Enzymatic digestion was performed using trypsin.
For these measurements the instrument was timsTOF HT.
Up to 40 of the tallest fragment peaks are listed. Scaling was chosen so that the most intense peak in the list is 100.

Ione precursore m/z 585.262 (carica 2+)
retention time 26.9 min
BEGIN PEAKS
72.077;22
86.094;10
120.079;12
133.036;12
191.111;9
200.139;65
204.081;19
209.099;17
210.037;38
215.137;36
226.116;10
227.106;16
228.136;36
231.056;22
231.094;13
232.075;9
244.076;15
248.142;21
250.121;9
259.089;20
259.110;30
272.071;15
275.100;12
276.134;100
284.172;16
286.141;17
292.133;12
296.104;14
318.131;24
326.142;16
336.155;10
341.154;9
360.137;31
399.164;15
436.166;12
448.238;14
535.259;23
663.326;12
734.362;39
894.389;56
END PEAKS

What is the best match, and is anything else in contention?
FQC[Carbamidomethyl]AQSIC[Carbamidomethyl]R (99%)

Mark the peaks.
276.13: b2
894.39: y7
734.36: y6
259.11: b2-NH3
535.26: y4
248.14: a2
448.24: y3
436.17: b3
120.08: F immonium
663.33: y5
86.09: L/I immonium

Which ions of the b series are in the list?
b2 and b3.

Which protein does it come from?
C-type lectin domain-containing protein (PRG3, A0ABI7Y8M1, Felis catus), residues 121 to 129.